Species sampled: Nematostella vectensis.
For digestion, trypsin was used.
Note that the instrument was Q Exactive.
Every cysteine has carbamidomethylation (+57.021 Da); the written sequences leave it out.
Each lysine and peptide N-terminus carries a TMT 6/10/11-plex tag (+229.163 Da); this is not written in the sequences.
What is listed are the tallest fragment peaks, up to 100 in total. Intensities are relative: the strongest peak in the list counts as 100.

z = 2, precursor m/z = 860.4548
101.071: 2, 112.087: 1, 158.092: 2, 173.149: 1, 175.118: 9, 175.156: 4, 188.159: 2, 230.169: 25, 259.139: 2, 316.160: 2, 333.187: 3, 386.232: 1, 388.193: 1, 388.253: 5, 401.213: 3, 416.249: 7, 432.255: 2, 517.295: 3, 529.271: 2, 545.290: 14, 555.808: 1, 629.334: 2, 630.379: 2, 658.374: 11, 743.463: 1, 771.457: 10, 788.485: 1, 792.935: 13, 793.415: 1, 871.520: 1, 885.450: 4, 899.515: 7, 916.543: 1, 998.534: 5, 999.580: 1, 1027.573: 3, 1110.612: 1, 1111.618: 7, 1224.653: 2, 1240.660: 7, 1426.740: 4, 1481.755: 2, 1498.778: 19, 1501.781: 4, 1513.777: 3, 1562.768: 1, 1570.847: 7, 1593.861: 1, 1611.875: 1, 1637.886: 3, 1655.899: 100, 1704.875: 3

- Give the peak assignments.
  175.118 y1; 333.187 y3; 432.255 y4; 416.249 b1; 545.290 b2; 658.374 b3; 771.457 b4; 899.515 b5; 1027.573 b6; 158.092 y1-NH3; 259.139 y2-NH3; 316.160 y3-NH3; 529.271 y5-NH3; 629.334 y6-CH4SO; 885.450 y8-CH4SO; 998.534 y9-CH4SO; 1111.618 y10-CH4SO; 1240.660 y11-CH4SO; 1110.612 b7-CH4SO; 1224.653 b8-CH4SO; 1426.740 b10-H2O; 388.253 a1; 517.295 a2; 630.379 a3; 743.463 a4; 871.520 a5; 999.580 a6; 101.071 imm Q; 112.087 imm R-NH3; 230.169 whole tag

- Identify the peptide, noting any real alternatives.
  WELLQQM(ox)NVGTR 99%

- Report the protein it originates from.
  Keratin, type II cytoskeletal 2 epidermal (KRT2, P35908, Homo sapiens), residues 210 to 221.

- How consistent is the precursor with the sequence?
  A theoretical m/z of 860.4561 puts the error at -1.5 ppm.